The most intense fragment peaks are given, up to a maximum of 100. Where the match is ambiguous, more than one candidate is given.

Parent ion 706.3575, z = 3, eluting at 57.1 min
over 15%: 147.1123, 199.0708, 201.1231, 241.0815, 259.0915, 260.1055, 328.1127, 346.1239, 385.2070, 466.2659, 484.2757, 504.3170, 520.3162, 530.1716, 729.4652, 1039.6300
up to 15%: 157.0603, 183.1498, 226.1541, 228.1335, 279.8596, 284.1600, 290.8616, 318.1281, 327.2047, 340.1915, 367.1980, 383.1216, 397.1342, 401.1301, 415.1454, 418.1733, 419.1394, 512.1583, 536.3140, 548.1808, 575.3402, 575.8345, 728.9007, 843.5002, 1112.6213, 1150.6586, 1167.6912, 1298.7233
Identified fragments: {"y1 +K": 147.1123, "y4 +PFL": 504.3170, "y6 +PK": 729.4652, "y7 +N": 843.5002, "y9 +PV": 1039.6300, "y9^2+": 520.3162, "y10 +Q": 1167.6912, "y11 +M": 1298.7233, "y13^2+ +SA": 728.9007, "b2 +(ac)-SE": 259.0915, "b3 +S": 346.1239, "b5 +SD": 548.1808, "y10-17": 1150.6586, "y10-17^2+": 575.8345, "b2-18": 241.0815, "b3-18": 328.1127, "b4-18": 415.1454, "b5-18": 530.1716, "a3": 318.1281, "int IS": 201.1231, "int PK": 226.1541, "int MQ": 260.1055, "int SAMQ": 418.1733, "int ESSD": 419.1394, "int PVNPK": 536.3140}
Potential peptides:
  (ac)-SESSDISAMQPVNPKPFLK 99%
Modifications: acetylation on the N-terminus
Formula: C93H149N23O31S
Precursor error: -0.2 ppm
Matched intensity: 72%
Cleavages seen: 11 of 18
Source protein: Small nuclear ribonucleoprotein F (SMX3, P54999)
Residues: 2-20
Precursor neutral mass: 2116.051 Da
Residues whose order the peaks leave open: S1-E2, S4-D5, S7-A8, P11-V12, P14-K15, P16-L18

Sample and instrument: The sample was taken from Saccharomyces cerevisiae. Sample details: strain: BY4741; material: cells; genotype: NAT3-protein A tagged; treatment: bait Nat3p (NatB); extract: IgG affinity purification of translating ribosomes (sel-TRAP). Enzyme: trypsin. Data were collected with HCD fragmentation on Q Exactive.